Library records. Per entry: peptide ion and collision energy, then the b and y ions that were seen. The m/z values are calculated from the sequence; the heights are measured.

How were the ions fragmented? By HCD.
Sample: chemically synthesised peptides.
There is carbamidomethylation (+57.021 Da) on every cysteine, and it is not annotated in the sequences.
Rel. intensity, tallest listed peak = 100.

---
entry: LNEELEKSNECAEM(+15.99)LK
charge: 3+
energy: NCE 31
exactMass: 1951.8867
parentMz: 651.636
masses: [863.39, 734.34, 228.13, 920.41, 798.87, 767.34, 1097.46, 677.80, 613.28, 607.31, 536.27, 1010.43, 407.23, 357.18, 896.39, 486.22, 147.11, 260.20, 1225.56, 384.17, 903.90, 599.30, 593.78]
heights: [100, 91, 84, 77, 71, 64, 60, 48, 48, 38, 23, 21, 21, 20, 18, 18, 16, 16, 15, 6, 3, 2, 2]
assignment: ["y14 2+", "y12 2+", "b2", "y15 2+", "y13 2+", "y6", "y9", "y11 2+", "y10 2+", "y5", "y4", "y8", "y3", "b3", "y7", "b4", "y1", "y2", "y10", "y6 2+", "b15 2+", "b5", "b10 2+"]

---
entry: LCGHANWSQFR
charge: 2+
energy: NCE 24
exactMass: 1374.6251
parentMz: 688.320
masses: [631.78, 908.44, 837.40, 551.76, 523.25, 1102.52, 468.20, 537.28, 539.24, 723.36, 175.12, 653.28, 274.12, 1045.50, 322.19, 839.36]
heights: [100, 65, 56, 56, 50, 44, 39, 31, 31, 24, 23, 19, 16, 14, 11, 9]
assignment: ["y10 2+", "y7", "y6", "y9 2+", "y8 2+", "y9", "b4", "y4", "b5", "y5", "y1", "b6", "b2", "y8", "y2", "b7"]

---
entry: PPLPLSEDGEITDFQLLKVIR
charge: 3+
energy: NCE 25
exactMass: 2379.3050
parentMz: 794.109
masses: [508.83, 1037.06, 308.20, 1035.50, 628.45, 741.53, 515.37, 387.27, 616.87, 869.59, 766.45, 175.12, 1148.58, 1364.66, 1131.69, 673.41, 1232.74, 566.35, 849.44, 288.20, 1016.66, 1047.06, 435.30, 371.27, 518.33, 734.41, 1093.61, 195.11, 1142.13, 1103.60, 932.00, 823.96, 906.46, 888.48]
heights: [100, 84, 84, 73, 61, 57, 57, 42, 42, 41, 40, 40, 34, 32, 26, 25, 25, 24, 22, 22, 18, 15, 14, 13, 13, 12, 11, 11, 10, 10, 9, 9, 7, 6]
assignment: ["y8 2+", "y18 2+", "b3", "b10", "y5", "y6", "y4", "y3", "y10 2+", "y7", "y13 2+", "y1", "b11", "b13", "y9", "y11 2+", "y10", "y9 2+", "b8", "y2", "y8", "b19 2+", "y7 2+", "y6 2+", "b5", "b7", "y19 2+", "b2", "y20 2+", "b20 2+", "y16 2+", "y14 2+", "b9", "y15 2+"]

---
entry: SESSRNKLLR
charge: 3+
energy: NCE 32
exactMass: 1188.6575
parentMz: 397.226
masses: [487.30, 175.12, 551.82, 217.08, 288.20, 443.78, 401.29, 643.42, 400.27]
heights: [100, 30, 25, 15, 12, 9, 6, 4, 2]
assignment: ["y8 2+", "y1", "y9 2+", "b2", "y2", "y7 2+", "y3", "y5", "y6 2+"]

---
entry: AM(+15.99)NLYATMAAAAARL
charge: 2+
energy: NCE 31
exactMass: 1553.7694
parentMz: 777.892
masses: [1109.58, 946.51, 333.12, 875.48, 219.08, 446.21, 643.39, 774.43, 1336.70, 572.35, 501.31, 1222.66, 430.28, 132.10, 609.27, 359.24, 288.20, 680.31]
heights: [100, 87, 77, 57, 43, 40, 30, 30, 26, 19, 14, 14, 12, 12, 7, 6, 4, 4]
assignment: ["y11", "y10", "b3", "y9", "b2", "b4", "y7", "y8", "y13", "y6", "y5", "y12", "y4", "y1", "b5", "y3", "y2", "b6"]

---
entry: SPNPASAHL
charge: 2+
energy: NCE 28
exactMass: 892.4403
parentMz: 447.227
masses: [595.32, 709.36, 403.71, 185.09, 298.16, 269.16, 427.23, 498.27, 340.20, 355.19, 381.68, 299.14, 625.29, 132.10, 762.35, 467.22, 396.19]
heights: [100, 28, 28, 27, 20, 19, 10, 10, 7, 6, 6, 5, 3, 3, 3, 1, 1]
assignment: ["y6", "y7", "y8 2+", "b2", "y6 2+", "y2", "y4", "y5", "y3", "y7 2+", "b8 2+", "b3", "b7", "y1", "b8", "b5", "b4"]

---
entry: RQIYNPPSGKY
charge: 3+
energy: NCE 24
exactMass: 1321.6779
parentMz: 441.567
masses: [675.36, 324.67, 551.28, 648.34, 398.25, 561.31, 182.08, 454.23, 338.18, 762.38, 281.16, 285.17, 367.20, 381.69, 276.14, 310.18, 386.71]
heights: [100, 98, 69, 53, 46, 36, 12, 10, 9, 6, 5, 5, 4, 3, 3, 1, 1]
assignment: ["b5", "y6 2+", "y5", "y6", "b3", "b4", "y1", "y4", "b5 2+", "y7", "b4 2+", "b2", "y3", "y7 2+", "y5 2+", "y2", "b6 2+"]

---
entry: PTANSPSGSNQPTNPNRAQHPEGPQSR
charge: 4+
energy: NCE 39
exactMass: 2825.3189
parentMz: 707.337
masses: [893.44, 770.38, 737.37, 544.28, 199.11, 673.33, 385.69, 844.91, 1178.56, 794.39, 175.12, 270.14, 907.44, 471.22]
heights: [100, 40, 39, 26, 19, 19, 17, 17, 15, 15, 15, 11, 10, 9]
assignment: ["y16 2+", "y7", "y13 2+", "y5", "b2", "y6", "y7 2+", "y15 2+", "y22 2+", "y14 2+", "y1", "b3", "y8", "b5"]

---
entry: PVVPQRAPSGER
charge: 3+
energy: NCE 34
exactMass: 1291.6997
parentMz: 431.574
masses: [499.26, 548.80, 598.33, 197.13, 175.12, 545.27, 616.30, 296.20, 386.71, 181.10, 450.74]
heights: [100, 71, 53, 42, 27, 6, 5, 4, 3, 3, 2]
assignment: ["y9 2+", "y10 2+", "y11 2+", "b2", "y1", "y5", "y6", "b3", "y7 2+", "y3 2+", "y8 2+"]